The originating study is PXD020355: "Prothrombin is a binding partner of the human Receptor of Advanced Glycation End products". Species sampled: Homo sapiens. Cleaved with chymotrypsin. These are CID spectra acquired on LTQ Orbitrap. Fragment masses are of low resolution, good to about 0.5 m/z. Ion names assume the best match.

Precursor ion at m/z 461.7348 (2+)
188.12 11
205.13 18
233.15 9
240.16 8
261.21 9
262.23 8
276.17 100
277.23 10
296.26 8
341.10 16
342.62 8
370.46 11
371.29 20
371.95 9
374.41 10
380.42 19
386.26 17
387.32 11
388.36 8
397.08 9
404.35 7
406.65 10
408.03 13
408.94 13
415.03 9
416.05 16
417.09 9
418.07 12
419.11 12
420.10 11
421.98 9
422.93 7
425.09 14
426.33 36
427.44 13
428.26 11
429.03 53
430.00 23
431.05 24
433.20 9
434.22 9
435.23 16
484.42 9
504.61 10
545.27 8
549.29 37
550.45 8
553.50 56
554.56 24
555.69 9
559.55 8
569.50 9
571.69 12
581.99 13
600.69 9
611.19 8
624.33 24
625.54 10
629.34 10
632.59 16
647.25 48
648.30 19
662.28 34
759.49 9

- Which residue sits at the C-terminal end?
  Arginine, written R.

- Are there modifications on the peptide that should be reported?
  The answer is no.

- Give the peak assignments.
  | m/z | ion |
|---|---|
| 276.17 | y2 |
| 549.29 | y5 |
| 662.28 | y6 |
| 759.49 | y7 |
| 380.42 | y7(2+) |
| 261.21 | b2 |
| 647.25 | b6 |
| 629.34 | b6-H2O |
| 233.15 | a2 |
| 550.45 | y5 iso1 |
| 648.30 | b6 iso1 |

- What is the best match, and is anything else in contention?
  YPLTGDTR
Assignment confidence: 95%
Could also be: none

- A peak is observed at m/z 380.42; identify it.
  m/z 380.42, ion y7(2+), the last 7 residues (PLTGDTR), charge 2+.